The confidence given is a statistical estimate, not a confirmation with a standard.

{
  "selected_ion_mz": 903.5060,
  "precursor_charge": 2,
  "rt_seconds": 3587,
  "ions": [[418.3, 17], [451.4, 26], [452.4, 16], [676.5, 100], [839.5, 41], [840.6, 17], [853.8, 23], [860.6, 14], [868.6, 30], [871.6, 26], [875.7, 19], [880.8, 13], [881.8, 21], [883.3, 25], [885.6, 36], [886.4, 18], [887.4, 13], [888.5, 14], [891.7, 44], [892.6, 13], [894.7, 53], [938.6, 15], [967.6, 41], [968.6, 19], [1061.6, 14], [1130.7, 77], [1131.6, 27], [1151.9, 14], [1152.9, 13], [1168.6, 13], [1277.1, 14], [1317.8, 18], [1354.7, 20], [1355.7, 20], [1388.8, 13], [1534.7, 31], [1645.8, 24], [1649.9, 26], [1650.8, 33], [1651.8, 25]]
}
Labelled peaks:
| m/z | ion |
|---|---|
| 451.4 | y1 +K[TMTpro] |
| 676.5 | y4 +PGA |
| 839.5 | y5 +Y |
| 938.6 | y6 +V |
| 1168.6 | y8 +TE |
| 1354.7 | y9 +W |
| 452.4 | b1 +[TMTpro]-F |
| 868.6 | b4 +WTE |
| 967.6 | b5 +V |
| 1130.7 | b6 +Y |
| 1355.7 | b9 +PGA |
| 894.7 | parent-18^2 |
| 840.6 | y5 13C |
| 968.6 | b5 13C |
| 1131.6 | b6 13C |
Best match: [TMTpro]-FWTEVYPGAK[TMTpro]
Estimated confidence: 99%
Not ruled out: none found
Modified residues: a TMTpro tag on the N-terminus and a TMTpro tag on K10; Formula: C75[13C]14H130N14[15N]4O21; Theoretical neutral mass: 1805.0009 Da; Mass error: -1.9 ppm; Share of listed intensity explained: 50%; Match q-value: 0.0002; From protein: Ribosome biogenesis protein BMS1 homolog (BMS1, Q14692); Position in protein: 206-215; Species: Homo sapiens; Observed mass: 1804.997 Da

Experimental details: Sample organism: Homo sapiens. Sample details: strain: HEK293T; material: cultured cells; extract: AHA-labelled newly synthesized proteins, streptavidin enrichment. The proteins had been digested by trypsin. The instrument was Orbitrap Fusion Lumos, and the fragmentation method was CID. Fragment masses are of low resolution, good to about 0.5 m/z.